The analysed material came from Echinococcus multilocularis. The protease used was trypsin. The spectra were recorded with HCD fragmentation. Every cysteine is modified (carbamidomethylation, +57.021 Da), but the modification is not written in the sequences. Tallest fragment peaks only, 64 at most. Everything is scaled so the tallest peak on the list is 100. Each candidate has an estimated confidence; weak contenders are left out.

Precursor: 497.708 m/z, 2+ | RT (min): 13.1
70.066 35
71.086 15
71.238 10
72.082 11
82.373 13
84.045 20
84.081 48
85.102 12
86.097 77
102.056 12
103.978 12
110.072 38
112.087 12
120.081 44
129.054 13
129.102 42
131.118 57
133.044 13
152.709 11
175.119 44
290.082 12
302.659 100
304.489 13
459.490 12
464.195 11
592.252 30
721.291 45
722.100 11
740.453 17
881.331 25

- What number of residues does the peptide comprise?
  The peptide is 7 residues long.

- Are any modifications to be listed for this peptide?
  No modification to report.

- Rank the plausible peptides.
  LCEQCER
Posterior probability: 99%

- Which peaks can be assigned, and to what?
  84.05 imm(E-H2O), 86.10 imm(L/I), 102.06 imm(E), 112.09 imm(R-NH3), 133.04 imm(C(cam)), 175.12 y1, 464.20 y3, 592.25 y4, 721.29 y5, 881.33 y6

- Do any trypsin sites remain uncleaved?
  Zero missed sites.

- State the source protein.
  14-3-3 protein (EmuJ_001192500, A0A068Y0R4), residues 16 to 22.

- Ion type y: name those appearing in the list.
  y1, y3, y4, y5 and y6.

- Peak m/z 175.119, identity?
  m/z 175.119 is due to y1, that is, the last residue (R), charge 1+.